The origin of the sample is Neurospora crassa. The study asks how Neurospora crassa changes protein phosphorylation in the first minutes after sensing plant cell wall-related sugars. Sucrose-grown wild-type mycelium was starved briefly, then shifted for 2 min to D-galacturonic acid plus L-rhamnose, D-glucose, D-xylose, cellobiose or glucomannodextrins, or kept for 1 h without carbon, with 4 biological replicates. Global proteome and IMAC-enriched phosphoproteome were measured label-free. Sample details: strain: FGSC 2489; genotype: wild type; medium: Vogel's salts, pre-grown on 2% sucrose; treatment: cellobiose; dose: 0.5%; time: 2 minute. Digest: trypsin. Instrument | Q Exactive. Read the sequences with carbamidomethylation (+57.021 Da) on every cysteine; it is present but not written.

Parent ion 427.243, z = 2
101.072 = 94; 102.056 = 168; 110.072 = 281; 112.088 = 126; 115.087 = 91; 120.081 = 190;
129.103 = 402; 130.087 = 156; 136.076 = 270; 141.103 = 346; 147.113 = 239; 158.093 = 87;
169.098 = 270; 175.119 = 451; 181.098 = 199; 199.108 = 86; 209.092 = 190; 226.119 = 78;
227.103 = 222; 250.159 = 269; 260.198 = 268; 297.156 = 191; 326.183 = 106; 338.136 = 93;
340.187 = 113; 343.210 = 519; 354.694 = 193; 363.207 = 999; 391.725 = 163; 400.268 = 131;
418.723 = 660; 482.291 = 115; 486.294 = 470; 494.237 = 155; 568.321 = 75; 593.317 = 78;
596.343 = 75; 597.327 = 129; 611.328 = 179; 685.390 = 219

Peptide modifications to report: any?
None.

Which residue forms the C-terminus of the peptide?
Residue: lysine (K).

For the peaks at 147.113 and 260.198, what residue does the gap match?
The interval measures 113.085 and matches leucine or isoleucine (L/I), residue mass 113.084.

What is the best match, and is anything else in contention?
APAQPELK
Certainty: confident

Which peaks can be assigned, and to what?
101.072: immonium Q; 102.056: immonium E; 129.103: y1-H2O; 130.087: y1-NH3; 141.103: a2; 147.113: y1; 169.098: b2; 260.198: y2; 297.156: int PAQ; 340.187: int PEL; 391.725: y7²⁺; 486.294: y4; 596.343: y5-H2O; 597.327: y5-NH3; 685.390: y6

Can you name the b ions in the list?
b2.

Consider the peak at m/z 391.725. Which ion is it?
Ion y7²⁺ is the peak at m/z 391.725: the last 7 residues (PAQPELK), charge 2+.

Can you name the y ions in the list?
y1, y2, y4, y6 and y7.